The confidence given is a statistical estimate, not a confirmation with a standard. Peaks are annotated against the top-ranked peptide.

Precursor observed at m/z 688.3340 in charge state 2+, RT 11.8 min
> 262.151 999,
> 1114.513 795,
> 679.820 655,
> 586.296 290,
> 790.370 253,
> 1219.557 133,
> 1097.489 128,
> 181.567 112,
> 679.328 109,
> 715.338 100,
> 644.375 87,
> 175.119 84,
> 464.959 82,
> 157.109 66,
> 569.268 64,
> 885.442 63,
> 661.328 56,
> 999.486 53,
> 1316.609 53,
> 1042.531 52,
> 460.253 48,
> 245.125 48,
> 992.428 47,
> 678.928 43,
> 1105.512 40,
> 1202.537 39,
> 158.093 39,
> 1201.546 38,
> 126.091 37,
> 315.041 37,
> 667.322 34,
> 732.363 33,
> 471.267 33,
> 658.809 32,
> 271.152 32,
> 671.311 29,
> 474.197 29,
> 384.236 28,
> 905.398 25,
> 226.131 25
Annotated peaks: 175.119 = y(1) +R, 262.151 = y(2) +S, 661.328 = y(5) +K[+42.0106]ND, 790.370 = y(6) +E, 905.398 = y(7) +D, 992.428 = y(8) +S, 1105.512 = y(9) +L, 1219.557 = y(10) +N, 271.152 = b(2) +RN, 384.236 = b(3) +L, 471.267 = b(4) +S, 586.296 = b(5) +D, 715.338 = b(6) +E, 885.442 = b(7) +K[+42.0106], 999.486 = b(8) +N, 1114.513 = b(9) +D, 1201.546 = b(10) +S, 157.109 = y(1)-H2O, 158.093 = y(1)-NH3, 245.125 = y(2)-NH3, 474.197 = y(4)-NH3, 1202.537 = y(10)-NH3, 569.268 = b(5)-NH3, 1097.489 = b(9)-NH3, 679.328 = p-H2O++, 679.820 = p-NH3++, 126.091 = imm. K(ac)-NH3
ID: RNLSDEK[+42.0106]NDSR
Estimated confidence: 99%
Other candidates: none close
Chemical formula: C53H90N20O23
Monoisotopic mass: 1374.6488 Da
Precursor error: +3.4 ppm
Explained intensity: 87%
Cleavages seen: 10 of 10
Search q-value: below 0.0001
Residues the ladder does not order: none

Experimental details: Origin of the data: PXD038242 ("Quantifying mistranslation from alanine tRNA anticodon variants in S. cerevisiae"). Taxonomy: Saccharomyces cerevisiae. The sample: material: cells; medium: medium lacking leucine and uracil. Protease for the digest: trypsin. The peptide ions were fragmented by HCD; the mass spectrometer was Orbitrap Eclipse.